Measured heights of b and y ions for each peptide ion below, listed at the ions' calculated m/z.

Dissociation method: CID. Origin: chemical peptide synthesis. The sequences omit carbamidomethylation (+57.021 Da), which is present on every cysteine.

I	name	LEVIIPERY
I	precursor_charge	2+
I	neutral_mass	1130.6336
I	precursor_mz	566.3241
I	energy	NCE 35
|Peak m/z|Abundance|annotation|
|:-:|:-:|:-:|
|243.134|490|b(2)|
|338.182|380|y(2)|
|339.184|60|y(5)²⁺|
|342.202|549|b(3)|
|445.261|140|y(7)²⁺|
|455.286|999|b(4)|
|467.225|40|y(3)|
|475.787|100|b(8)²⁺|
|509.782|10|y(8)²⁺|
|665.423|20|b(6)|
|677.362|939|y(5)|
|790.446|619|y(6)|
|889.514|539|y(7)|
|950.567|20|b(8)|
$$$$

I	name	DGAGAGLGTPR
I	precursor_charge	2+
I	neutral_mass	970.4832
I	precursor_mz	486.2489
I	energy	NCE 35
|Peak m/z|Abundance|annotation|
|:-:|:-:|:-:|
|173.056|50|b(2)|
|175.119|20|y(1)|
|244.093|120|b(3)|
|272.172|380|y(2)|
|301.114|70|b(4)|
|364.706|20|y(8)²⁺|
|372.151|420|b(5)|
|373.219|250|y(3)|
|400.225|70|y(9)²⁺|
|428.735|20|y(10)²⁺|
|429.173|110|b(6)|
|430.241|999|y(4)|
|542.257|529|b(7)|
|543.325|280|y(5)|
|599.278|130|b(8)|
|600.346|829|y(6)|
|671.383|130|y(7)|
|700.326|240|b(9)|
|728.405|280|y(8)|
$$$$

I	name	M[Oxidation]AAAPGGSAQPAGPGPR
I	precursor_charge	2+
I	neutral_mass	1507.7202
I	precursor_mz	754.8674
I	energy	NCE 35
|Peak m/z|Abundance|annotation|
|:-:|:-:|:-:|
|219.080|40|b(2)|
|272.172|10|y(2)|
|290.117|110|b(3)|
|361.154|210|b(4)|
|426.246|50|y(4)|
|483.267|70|y(5)|
|554.305|10|y(6)|
|572.250|10|b(7)|
|574.794|260|y(13)²⁺|
|610.313|100|y(14)²⁺|
|645.831|40|y(15)²⁺|
|651.357|310|y(7)|
|659.282|20|b(8)|
|730.319|40|b(9)|
|779.416|50|y(8)|
|850.453|40|y(9)|
|858.377|190|b(10)|
|937.485|30|y(10)|
|955.430|10|b(11)|
|994.506|30|y(11)|
|1026.467|50|b(12)|
|1051.528|30|y(12)|
|1083.489|30|b(13)|
|1148.581|999|y(13)|
|1219.618|110|y(14)|
|1290.655|20|y(15)|
$$$$

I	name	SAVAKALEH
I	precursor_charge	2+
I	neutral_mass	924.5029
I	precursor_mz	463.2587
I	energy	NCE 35
|Peak m/z|Abundance|annotation|
|:-:|:-:|:-:|
|156.077|450|y(1)|
|159.076|100|b(2)|
|235.124|20|y(4)²⁺|
|258.145|190|b(3)|
|285.119|90|y(2)|
|299.171|50|y(5)²⁺|
|329.182|100|b(4)|
|334.690|70|y(6)²⁺|
|384.224|999|y(7)²⁺|
|385.724|40|b(8)²⁺|
|398.203|130|y(3)|
|419.743|130|y(8)²⁺|
|457.277|100|b(5)|
|469.241|100|y(4)|
|528.314|70|b(6)|
|597.336|290|y(5)|
|641.398|100|b(7)|
|668.373|619|y(6)|
|767.441|190|y(7)|
|770.441|490|b(8)|
$$$$

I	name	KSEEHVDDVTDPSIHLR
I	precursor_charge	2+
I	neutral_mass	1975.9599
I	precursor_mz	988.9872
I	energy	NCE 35
|Peak m/z|Abundance|annotation|
|:-:|:-:|:-:|
|425.262|10|y(3)|
|611.278|30|b(5)|
|710.347|80|b(6)|
|722.431|999|y(6)|
|752.381|20|y(13)²⁺|
|816.902|30|y(14)²⁺|
|825.374|100|b(7)|
|837.458|40|y(7)|
|881.424|50|y(15)²⁺|
|924.940|200|y(16)²⁺|
|938.505|70|y(8)|
|940.401|100|b(8)|
|1037.574|110|y(9)|
|1039.469|50|b(9)|
|1140.517|30|b(10)|
|1152.601|140|y(10)|
|1255.544|709|b(11)|
|1267.628|110|y(11)|
|1366.696|50|y(12)|
|1503.755|40|y(13)|
|1552.713|30|b(14)|
|1802.856|20|b(16)|
$$$$